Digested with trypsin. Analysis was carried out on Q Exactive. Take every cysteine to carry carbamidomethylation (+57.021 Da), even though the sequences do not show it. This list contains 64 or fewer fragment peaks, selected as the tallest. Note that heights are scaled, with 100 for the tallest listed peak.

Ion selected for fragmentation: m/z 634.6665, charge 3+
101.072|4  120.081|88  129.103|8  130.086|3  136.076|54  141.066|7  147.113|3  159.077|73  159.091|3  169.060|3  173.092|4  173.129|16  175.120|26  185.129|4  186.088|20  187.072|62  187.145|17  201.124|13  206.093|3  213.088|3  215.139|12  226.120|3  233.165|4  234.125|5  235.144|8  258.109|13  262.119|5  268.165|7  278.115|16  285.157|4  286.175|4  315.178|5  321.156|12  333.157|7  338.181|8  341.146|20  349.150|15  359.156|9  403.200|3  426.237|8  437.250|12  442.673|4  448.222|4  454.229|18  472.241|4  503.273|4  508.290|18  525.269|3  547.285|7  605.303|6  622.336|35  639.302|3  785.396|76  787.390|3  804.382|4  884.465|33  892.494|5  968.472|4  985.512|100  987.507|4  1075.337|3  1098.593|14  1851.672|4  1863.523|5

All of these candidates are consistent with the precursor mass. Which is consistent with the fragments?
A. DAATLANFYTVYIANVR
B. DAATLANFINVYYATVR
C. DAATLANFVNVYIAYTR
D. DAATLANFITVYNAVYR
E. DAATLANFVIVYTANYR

D fits best. Matched ions (b and y): 7 for A, 8 for B, 7 for C, 14 for D and 8 for E.

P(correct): 99%
Fragment matches:
985.512  y8
120.081  imm F
785.396  y6
159.077  a2
187.072  b2
136.076  imm Y
622.336  y5
884.465  y7
175.120  y1
341.146  b4-H2O
186.088  int AN
508.290  y4
454.229  b5-H2O
187.145  int TL-CO
173.129  int TV-CO
278.115  int YN
349.150  int YNA
1098.593  y9
258.109  b3
201.124  int TV
215.139  int TL
321.156  y2-NH3
437.250  y3
359.156  b4
338.181  y2
268.165  int ATL-H2O
333.157  int ANF
605.303  y5-NH3
234.125  int NF-CO
262.119  int NF
173.092  int AT
448.222  int VYNA
185.129  int LA
285.157  int NAV
286.175  int ATL
804.382  b8
472.241  b5
525.269  b6-H2O
169.060  b2-H2O